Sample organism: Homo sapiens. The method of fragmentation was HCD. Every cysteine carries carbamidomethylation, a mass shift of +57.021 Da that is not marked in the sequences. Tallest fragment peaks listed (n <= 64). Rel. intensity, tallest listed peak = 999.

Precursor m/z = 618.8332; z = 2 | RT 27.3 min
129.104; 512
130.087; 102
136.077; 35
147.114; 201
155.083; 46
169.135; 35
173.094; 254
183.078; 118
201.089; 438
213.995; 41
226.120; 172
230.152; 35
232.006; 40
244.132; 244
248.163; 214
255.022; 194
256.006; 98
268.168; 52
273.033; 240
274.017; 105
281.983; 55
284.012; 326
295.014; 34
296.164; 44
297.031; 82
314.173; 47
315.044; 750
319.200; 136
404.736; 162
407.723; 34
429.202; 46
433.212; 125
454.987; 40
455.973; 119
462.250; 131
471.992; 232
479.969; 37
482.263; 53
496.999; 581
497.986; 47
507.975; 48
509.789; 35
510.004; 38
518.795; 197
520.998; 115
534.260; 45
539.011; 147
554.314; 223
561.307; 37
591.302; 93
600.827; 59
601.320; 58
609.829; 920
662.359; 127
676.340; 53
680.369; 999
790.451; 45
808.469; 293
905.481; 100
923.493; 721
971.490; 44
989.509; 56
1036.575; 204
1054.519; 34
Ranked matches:
1) EAIDKPTYATK (99%)
Elemental formula: C55H89N13O19; Calculated monoisotopic mass: 1235.6398 Da; Share of listed intensity explained: 63%; Bonds covered: 9 of 10; Protein: Actin-related protein 3B (ACTR3B, Q9P1U1); Taxon: Homo sapiens; Order not fixed by the main ion series: P6-T7
Assigned peaks:
129.104,y1-18
130.087,y1-17
136.077,immonium Y
147.114,y1
173.094,a2
183.078,b2-18
201.089,b2
230.152,y2-18
244.132,internal DK
248.163,y2
296.164,b3-18
314.173,b3
319.200,y3
404.736,y7^2
429.202,b4
433.212,internal PTYA
462.250,y8^2
482.263,y4
509.789,y9-18^2
518.795,y9^2
534.260,internal PTYAT
554.314,y10^2
609.829,precursor-18^2
662.359,y6-18
680.369,y6
790.451,y7-18
808.469,y7
905.481,y8-18
923.493,y8
971.490,b9-18
989.509,b9
1036.575,y9